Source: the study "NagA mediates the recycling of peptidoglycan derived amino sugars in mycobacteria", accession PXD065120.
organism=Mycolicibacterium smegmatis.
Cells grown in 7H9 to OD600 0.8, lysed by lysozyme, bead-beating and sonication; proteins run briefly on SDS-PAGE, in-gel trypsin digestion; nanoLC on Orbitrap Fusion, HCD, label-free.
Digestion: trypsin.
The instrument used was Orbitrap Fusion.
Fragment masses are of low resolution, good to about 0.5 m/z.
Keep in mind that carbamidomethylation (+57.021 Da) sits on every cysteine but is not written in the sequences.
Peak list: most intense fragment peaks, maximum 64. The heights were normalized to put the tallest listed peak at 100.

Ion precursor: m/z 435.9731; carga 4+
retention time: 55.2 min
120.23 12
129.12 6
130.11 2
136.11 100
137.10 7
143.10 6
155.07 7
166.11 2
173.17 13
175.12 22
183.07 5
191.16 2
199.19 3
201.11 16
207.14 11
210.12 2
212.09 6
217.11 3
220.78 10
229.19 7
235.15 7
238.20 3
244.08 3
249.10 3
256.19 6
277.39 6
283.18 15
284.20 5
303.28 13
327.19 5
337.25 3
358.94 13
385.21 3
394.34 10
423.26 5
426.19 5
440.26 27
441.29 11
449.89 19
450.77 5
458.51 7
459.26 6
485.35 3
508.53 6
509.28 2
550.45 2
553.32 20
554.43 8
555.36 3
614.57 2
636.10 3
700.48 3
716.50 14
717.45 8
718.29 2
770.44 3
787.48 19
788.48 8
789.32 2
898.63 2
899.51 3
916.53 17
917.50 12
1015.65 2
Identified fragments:
175.12	y(1)
303.28	y(2)
440.26	y(3)
220.78	y(3)++
553.32	y(4)
716.50	y(5)
358.94	y(5)++
787.48	y(6)
394.34	y(6)++
916.53	y(7)
1015.65	y(8)
508.53	y(8)++
143.10	b(2)
423.26	y(3)-NH3
770.44	y(6)-NH3
899.51	y(7)-NH3
449.89	y(7)-H2O++
120.23	imm. F
136.11	imm. Y
441.29	y(3) M+1
554.43	y(4) M+1
717.45	y(5) M+1
788.48	y(6) M+1
917.50	y(7) M+1
Best match: AAYFDGTVEAYLHKR
Certainty: 99%
Next best: none close
Mods: none | Formula: C80H117N21O23 | Calculated mass: 1739.8631 Da | Precursor mass error: +0.1 ppm | Source protein: Elongation factor Ts (tsf, A0QVB9) | Residues: 137-151 | Organism: Mycolicibacterium smegmatis